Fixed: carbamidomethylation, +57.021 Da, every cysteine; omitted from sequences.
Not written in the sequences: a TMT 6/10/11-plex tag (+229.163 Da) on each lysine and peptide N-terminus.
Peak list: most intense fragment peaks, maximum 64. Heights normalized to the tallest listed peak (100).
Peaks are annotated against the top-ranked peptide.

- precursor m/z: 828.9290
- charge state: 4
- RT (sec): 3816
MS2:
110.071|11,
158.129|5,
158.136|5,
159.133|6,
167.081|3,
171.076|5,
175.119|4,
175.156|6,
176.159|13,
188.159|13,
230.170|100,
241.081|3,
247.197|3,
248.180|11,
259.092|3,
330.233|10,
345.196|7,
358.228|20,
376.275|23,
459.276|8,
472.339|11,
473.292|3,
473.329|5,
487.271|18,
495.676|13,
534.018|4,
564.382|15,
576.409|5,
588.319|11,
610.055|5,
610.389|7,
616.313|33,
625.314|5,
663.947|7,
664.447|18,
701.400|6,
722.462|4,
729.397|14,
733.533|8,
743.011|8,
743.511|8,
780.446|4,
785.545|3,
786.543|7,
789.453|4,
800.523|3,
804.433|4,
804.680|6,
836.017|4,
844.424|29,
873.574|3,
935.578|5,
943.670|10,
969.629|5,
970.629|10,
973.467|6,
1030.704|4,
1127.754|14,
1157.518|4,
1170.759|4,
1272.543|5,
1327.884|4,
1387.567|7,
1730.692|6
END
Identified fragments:
230.17	cleaved tag
241.08	int. EE-H2O
259.09	int. EE
330.23	a(1)+
358.23	b(1)+
376.28	y(1)+
459.28	a(2)+
472.34	y(4)++
473.29	int. DK
487.27	b(2)+
495.68	y(7)+++
534.02	y(8)+++
564.38	y(6)++
588.32	a(3)+
610.06	y(10)+++
610.39	y(10)+++ isotope
616.31	b(3)+
701.40	a(4)+
729.40	b(4)+
733.53	y(2)+
743.01	y(7)++
743.51	y(7)++ isotope
800.52	y(8)++
804.43	precursor-H3PO4++++
804.68	precursor-H3PO4++++ isotope
844.42	b(5)+
943.67	y(4)+
973.47	b(6)+
1030.70	y(5)+
1127.75	y(6)+
1157.52	b(8)-H3PO4+
1272.54	b(9)-H3PO4+
1387.57	b(10)-H3PO4+
1730.69	b(13)-H3PO4+
Sequence: QEEIDES(ph)DDDLDDKPSPIKK (confidence 0.99)
Mods: phosphorylation on S7
Chemical formula: C128[13C]16H235N28[15N]4O53P
Theoretical neutral mass: 3311.6833 Da
Mass error: +1.1 ppm
Bond coverage: 14 of 19
Protein: Arf-GAP with SH3 domain, ANK repeat and PH domain-containing protein 1 (ASAP1, Q9ULH1)
Residues: 711-730
Observed mass: 3311.687 Da
Residues the ladder does not order: S7-D10, L11-D12, P17-I18

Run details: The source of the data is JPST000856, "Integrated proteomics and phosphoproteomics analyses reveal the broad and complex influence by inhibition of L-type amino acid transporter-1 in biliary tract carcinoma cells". Taxon: Homo sapiens. Recorded for this sample: strain: KKU-100; material: biliary tract cancer cells; extract: IMAC phosphopeptide enrichment. Digestion: trypsin. The spectra were recorded on Q Exactive.